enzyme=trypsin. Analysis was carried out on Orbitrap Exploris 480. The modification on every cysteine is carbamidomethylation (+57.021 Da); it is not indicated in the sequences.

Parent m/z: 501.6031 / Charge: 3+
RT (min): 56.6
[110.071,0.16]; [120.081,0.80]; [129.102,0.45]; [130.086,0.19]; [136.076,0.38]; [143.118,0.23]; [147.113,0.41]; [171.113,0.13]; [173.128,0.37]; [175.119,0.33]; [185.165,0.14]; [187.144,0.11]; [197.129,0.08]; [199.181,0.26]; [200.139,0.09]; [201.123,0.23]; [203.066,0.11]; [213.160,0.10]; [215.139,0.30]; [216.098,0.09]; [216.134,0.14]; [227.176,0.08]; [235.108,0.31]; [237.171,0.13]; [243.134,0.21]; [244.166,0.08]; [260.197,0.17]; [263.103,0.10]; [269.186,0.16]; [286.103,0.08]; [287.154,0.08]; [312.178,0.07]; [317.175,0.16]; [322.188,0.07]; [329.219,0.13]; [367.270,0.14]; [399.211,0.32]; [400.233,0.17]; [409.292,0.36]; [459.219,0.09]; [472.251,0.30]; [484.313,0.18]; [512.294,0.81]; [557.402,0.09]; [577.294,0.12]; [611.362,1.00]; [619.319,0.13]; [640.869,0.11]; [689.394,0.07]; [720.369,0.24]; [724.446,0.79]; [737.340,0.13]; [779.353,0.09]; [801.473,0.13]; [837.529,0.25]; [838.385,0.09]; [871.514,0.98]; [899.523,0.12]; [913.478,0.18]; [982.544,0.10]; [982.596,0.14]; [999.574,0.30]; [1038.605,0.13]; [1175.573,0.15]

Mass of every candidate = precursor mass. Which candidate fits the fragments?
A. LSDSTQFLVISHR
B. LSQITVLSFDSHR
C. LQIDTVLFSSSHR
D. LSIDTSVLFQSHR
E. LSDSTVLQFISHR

A, peptide LSDSTQFLVISHR. For the b and y ions, the match counts are 10 for A, 4 for B, 3 for C, 4 for D and 6 for E.

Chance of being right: 0.99
Identified fragments: 611.362: y5; 871.514: y7; 512.294: y4; 120.081: imm(F); 724.446: y6; 173.128: a2; 175.119: y1; 399.211: y3; 999.574: y8; 201.123: b2; 110.071: imm(H); 185.165: int. LV-CO; 203.066: int. SD; 213.160: int. LV; 982.544: y8-NH3; 779.353: b7; 312.178: y2